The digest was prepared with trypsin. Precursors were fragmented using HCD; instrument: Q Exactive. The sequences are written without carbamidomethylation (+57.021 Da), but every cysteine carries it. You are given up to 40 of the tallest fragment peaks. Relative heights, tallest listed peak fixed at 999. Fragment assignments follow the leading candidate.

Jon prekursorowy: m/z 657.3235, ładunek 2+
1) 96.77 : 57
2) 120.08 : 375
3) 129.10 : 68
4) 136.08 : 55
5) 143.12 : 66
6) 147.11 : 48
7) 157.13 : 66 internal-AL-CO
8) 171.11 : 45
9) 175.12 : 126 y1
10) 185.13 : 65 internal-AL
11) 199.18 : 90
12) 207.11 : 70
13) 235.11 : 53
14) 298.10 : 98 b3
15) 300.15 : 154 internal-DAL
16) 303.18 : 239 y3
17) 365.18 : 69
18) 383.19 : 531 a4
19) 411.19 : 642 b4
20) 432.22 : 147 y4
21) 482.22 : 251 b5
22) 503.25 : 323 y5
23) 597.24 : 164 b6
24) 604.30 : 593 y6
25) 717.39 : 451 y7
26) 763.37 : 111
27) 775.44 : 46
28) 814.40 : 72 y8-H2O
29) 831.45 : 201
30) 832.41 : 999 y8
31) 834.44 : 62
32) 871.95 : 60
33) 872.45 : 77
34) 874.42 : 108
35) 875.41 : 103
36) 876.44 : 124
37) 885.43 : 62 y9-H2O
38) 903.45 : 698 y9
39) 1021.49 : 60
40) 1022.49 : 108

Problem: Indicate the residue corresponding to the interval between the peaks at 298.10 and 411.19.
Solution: Difference 113.09, in line with leucine or isoleucine (L/I) (residue mass 113.08).

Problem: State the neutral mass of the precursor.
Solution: Evaluating 2 × (m/z − 1.00728) gives 1312.632 Da.

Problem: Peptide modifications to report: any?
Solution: Yes. Reportable: cyclisation to pyroglutamate on the N-terminus.

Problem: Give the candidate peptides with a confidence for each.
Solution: (-17.03)-QDALADLTAEGAR (0.90)

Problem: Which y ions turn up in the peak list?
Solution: y1, y3, y4, y5, y6, y7, y8 and y9.